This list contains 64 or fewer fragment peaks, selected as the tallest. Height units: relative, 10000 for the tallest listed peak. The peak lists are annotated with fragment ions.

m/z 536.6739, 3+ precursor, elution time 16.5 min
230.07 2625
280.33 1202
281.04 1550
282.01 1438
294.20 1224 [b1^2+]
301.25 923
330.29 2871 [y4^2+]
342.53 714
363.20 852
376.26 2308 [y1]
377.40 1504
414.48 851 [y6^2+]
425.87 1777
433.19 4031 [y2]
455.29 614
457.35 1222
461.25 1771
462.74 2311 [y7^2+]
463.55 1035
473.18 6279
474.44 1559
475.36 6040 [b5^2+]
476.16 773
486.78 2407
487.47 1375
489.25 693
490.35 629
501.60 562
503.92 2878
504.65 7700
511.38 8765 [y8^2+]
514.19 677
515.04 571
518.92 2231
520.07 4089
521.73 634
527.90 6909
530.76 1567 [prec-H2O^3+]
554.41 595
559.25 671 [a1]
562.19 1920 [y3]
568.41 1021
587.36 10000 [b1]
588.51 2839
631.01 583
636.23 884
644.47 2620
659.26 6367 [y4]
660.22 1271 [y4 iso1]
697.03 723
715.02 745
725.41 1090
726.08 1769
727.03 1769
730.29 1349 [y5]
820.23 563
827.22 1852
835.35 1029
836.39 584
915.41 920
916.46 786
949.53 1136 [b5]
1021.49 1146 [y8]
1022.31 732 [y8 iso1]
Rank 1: [+229.1629]-K[+229.1629]PPPAPEGK[+229.1629]
Certainty: confident, 99%
Modifications: a TMT 6/10/11-plex tag on the N-terminus, a TMT 6/10/11-plex tag on K1 and a TMT 6/10/11-plex tag on K9 | Chemical formula: C66[13C]12H129N14[15N]3O18 | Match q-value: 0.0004 | Taxon: Homo sapiens | Precursor neutral mass: 1607.000 Da | Residues whose order the peaks leave open: none

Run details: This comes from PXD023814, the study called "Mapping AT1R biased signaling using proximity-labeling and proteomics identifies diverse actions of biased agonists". Organism: Homo sapiens. Protease used: trypsin. Spectra were acquired by CID fragmentation. Fragment m/z values are accurate only to about 0.5.